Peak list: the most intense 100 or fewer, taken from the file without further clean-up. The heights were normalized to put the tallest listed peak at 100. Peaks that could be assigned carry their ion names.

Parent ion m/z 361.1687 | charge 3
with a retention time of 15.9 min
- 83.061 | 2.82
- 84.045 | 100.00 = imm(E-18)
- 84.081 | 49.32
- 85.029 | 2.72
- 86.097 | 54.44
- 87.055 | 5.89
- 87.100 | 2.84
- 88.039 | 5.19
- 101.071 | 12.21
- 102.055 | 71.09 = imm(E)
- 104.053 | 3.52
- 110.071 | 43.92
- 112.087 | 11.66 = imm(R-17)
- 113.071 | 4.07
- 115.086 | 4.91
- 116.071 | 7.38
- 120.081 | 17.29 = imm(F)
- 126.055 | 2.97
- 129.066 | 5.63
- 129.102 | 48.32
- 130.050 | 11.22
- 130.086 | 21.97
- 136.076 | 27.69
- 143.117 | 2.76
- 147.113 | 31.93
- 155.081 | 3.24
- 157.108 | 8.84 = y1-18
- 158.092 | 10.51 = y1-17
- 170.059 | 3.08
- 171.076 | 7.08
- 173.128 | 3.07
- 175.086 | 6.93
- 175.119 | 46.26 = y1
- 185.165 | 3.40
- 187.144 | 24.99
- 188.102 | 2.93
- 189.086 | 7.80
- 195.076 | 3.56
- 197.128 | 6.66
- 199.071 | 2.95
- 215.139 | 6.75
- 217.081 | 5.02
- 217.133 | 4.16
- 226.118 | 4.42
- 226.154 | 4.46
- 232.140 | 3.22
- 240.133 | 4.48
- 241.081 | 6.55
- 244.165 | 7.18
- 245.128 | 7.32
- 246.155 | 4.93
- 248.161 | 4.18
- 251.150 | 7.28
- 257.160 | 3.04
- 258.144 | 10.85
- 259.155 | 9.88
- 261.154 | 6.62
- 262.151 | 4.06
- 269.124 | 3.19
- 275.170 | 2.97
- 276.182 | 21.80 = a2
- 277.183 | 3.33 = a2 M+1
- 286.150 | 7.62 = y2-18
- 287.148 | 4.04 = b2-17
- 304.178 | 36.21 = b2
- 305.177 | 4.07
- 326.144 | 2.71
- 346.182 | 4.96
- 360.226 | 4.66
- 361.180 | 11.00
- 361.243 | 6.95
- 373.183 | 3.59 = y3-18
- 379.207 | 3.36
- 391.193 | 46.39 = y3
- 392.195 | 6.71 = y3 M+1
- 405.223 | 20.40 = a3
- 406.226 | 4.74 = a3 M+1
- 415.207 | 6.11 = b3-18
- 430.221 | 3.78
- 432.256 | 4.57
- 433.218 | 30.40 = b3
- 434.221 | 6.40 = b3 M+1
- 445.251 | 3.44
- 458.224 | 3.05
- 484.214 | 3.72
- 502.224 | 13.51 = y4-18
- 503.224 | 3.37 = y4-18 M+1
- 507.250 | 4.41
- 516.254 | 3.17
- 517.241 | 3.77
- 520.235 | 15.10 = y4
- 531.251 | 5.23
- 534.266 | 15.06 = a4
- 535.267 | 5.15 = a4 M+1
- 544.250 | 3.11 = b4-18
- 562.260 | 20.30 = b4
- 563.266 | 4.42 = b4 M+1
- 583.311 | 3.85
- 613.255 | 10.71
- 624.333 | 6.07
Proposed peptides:
1. RFEEESER | 0.99
Theoretical neutral mass: 1080.4836 Da | Precursor error: +0.6 ppm | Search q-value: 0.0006 | Protein match: RDX (MEDL_36806, A0A8S3T3C9) | Residues: 346-353 | Taxon: Mytilus edulis | Precursor neutral mass: 1080.484 Da

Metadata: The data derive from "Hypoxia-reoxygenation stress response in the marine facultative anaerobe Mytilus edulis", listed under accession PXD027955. Biological source: Mytilus edulis. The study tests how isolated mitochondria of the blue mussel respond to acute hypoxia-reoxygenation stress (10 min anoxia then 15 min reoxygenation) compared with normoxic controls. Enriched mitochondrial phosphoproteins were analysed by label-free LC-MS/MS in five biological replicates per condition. Conditions of this sample: material: digestive gland mitochondria; extract: phosphoprotein enrichment; treatment: hypoxia-reoxygenation (10 min anoxia, 15 min reoxygenation). The peptides result from digestion with trypsin. Spectra were acquired on Q Exactive.